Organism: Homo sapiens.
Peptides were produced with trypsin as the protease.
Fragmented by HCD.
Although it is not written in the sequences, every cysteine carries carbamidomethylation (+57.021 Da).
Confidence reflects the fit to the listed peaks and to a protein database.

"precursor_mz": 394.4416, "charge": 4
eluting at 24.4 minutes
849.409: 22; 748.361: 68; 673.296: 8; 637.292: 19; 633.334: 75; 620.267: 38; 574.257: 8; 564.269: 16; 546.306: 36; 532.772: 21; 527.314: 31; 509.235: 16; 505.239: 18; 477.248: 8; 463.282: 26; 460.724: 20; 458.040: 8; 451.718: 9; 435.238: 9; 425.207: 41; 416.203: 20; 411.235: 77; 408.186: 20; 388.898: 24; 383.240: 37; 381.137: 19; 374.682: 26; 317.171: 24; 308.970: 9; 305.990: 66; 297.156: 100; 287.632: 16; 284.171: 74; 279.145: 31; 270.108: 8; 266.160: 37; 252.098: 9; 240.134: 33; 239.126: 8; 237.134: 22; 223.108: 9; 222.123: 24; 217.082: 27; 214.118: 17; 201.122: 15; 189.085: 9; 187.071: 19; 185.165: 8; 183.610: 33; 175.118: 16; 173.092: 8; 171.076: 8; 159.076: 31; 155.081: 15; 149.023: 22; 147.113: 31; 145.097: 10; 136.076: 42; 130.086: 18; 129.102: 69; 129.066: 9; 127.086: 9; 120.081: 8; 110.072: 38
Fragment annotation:
297.156 → b3-H2O
411.235 → internal KGPQ
633.334 → y5
284.171 → y2
129.102 → y1-H2O
748.361 → y6
136.076 → imm(Y)
425.207 → y7²⁺
110.072 → imm(H)
383.240 → y3
266.160 → y2-H2O
546.306 → y4
183.610 → y3-NH3²⁺
240.134 → b2-H2O
147.113 → y1
159.076 → internal N(+0.98)A-CO
217.082 → internal TD
374.682 → y6²⁺
317.171 → y5²⁺
237.134 → internal VH
849.409 → y7
416.203 → y7-H2O²⁺
460.724 → y8²⁺
637.292 → b6-H2O
187.071 → internal N(+0.98)A
130.086 → y1-NH3
509.235 → y9-H2O²⁺
155.081 → internal GP
145.097 → internal AT-CO
127.086 → internal GP-CO
451.718 → y8-H2O²⁺
189.085 → internal TD-CO
173.092 → internal AT
Candidates: {"EKGPQN(+0.98)ATDSYVHK": 0.60, "EKGPQ(+0.98)NATDSYVHK": 0.40}
The site of the modification is ambiguous.
Observed mass: 1573.737 Da